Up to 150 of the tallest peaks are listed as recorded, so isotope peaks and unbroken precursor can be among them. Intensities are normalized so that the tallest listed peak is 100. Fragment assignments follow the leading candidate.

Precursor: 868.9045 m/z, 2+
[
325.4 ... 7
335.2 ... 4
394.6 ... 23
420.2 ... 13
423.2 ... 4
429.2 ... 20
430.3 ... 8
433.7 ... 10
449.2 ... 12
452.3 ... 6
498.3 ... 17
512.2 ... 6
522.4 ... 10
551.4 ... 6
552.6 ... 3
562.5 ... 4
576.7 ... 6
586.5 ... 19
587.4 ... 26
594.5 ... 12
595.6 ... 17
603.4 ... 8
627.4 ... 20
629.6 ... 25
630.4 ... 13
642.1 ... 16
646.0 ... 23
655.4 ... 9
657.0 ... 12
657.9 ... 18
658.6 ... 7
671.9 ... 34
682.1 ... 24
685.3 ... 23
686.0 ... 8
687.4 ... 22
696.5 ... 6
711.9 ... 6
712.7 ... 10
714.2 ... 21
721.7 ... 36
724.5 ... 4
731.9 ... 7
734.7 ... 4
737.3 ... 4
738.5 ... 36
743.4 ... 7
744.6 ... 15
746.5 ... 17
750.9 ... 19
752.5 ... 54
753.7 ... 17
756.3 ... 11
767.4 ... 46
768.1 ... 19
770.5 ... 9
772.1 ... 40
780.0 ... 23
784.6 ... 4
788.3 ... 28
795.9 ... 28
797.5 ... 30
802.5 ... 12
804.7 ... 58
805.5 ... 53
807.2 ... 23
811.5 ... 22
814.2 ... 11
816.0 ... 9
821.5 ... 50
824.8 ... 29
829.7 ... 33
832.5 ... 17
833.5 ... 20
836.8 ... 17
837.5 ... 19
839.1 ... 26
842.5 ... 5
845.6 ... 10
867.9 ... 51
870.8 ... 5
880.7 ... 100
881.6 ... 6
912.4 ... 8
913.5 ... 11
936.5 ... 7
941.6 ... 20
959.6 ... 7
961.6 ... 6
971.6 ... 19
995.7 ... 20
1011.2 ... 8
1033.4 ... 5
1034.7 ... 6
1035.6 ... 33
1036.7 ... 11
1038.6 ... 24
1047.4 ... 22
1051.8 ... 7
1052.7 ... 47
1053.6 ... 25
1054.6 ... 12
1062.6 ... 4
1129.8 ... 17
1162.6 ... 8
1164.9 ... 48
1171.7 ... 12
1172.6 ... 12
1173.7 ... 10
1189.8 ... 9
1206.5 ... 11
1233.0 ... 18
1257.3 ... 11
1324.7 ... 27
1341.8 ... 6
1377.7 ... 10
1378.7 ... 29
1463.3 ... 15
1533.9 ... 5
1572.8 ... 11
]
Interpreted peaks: y8 880.7, y9 +D 995.7, y9++ 498.3, y10 +G 1052.7, y11++ +H 595.6, y12++ +T 646.0, y13 +S 1377.7, y15++ +LM 811.5, b6 685.3, b14 1533.9, b14++ 767.4, y4-H2O 420.2, y10-H2O 1034.7, y11-NH3 1172.6, b4-H2O 429.2, b7-H2O 724.5, b15-H2O 1572.8, b11++ or y11-H2O++ 586.5, b4-H2O isotope 430.3, y8 isotope 881.6, y10 isotope 1053.6, y11-NH3 isotope 1173.7
Call: DLMSTHGDTGRQYAGK
P(correct): 0.99
Next best: none in contention
PTMs: none
Molecular formula: C71H113N23O26S
Error: -0.2 ppm
Explained intensity: 22%
Precursor neutral mass: 1735.794 Da

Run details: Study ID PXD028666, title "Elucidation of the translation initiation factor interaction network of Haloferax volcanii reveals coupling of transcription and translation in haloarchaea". The sample was prepared from Haloferax volcanii. Recorded for this sample: material: cytoplasmic extract, nickel affinity eluate; extract: His6-tag co-affinity isolation, tryptic digest. Digestion: trypsin. MS2 spectra: CID, acquired on LTQ Orbitrap Velos. Fragments were measured at unit resolution, so match them within 0.5 m/z.